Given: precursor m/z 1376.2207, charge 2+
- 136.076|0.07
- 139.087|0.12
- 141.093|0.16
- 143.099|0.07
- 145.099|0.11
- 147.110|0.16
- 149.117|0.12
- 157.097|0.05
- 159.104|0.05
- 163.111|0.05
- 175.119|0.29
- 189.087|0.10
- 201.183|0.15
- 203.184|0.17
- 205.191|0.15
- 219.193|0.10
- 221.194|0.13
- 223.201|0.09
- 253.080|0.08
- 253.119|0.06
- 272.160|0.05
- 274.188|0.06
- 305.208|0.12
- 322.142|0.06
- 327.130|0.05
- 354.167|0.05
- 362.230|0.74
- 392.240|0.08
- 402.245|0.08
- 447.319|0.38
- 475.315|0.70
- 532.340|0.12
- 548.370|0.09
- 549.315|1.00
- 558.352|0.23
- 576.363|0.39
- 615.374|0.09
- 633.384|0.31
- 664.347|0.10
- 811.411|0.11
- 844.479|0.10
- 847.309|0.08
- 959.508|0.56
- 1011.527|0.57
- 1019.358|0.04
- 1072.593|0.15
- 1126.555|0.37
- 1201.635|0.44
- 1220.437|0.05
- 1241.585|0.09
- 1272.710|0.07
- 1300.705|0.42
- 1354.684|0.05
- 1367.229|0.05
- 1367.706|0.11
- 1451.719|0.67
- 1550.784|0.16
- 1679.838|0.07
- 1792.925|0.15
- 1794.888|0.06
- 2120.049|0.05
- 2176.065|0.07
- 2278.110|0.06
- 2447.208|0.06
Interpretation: [+304.2054]-GLTGPNDLEVPIDDSIFDFQVR
Est. probability: 90%
Mods: an iTRAQ 8-plex tag on the N-terminus
Explained intensity: 76%
Backbone bonds with an ion: 19 of 21
Protein match: Fibronectin type-III domain-containing protein (C7M84_005575, A0A3R7SUM1)
Protein positions: 549-570
Species: Penaeus vannamei
Observed mass: 2750.427 Da
Stretches of unproven order: P5-N6, S15-I16
Annotation: 175.119 (y1), 272.160 (internal LTG), 274.188 (y2), 327.130 (internal PND), 362.230 (b1), 402.245 (y3), 447.319 (a2), 475.315 (b2), 548.370 (a3), 549.315 (y4), 558.352 (b3-H2O), 576.363 (b3), 615.374 (b4-H2O), 633.384 (b4), 664.347 (y5), 811.411 (y6), 844.479 (b6), 959.508 (b7), 1011.527 (y8), 1072.593 (b8), 1126.555 (y9), 1201.635 (b9), 1241.585 (y10), 1272.710 (a10), 1300.705 (b10), 1354.684 (y11), 1367.229 (precursor-H2O^2), 1367.706 (precursor-NH3^2), 1451.719 (y12), 1550.784 (y13), 1679.838 (y14), 1792.925 (y15), 2176.065 (y19)

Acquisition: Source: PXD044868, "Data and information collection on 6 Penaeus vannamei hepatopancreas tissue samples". This sample is of Penaeus vannamei origin. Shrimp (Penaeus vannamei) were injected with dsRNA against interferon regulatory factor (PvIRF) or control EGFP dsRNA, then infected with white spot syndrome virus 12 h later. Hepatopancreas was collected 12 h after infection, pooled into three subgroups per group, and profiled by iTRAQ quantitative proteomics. Recorded for this sample: material: hepatopancreas; treatment: white spot syndrome virus infection; time: 12 h post infection. The peptides result from digestion with trypsin. Analysis was carried out on Q Exactive HF.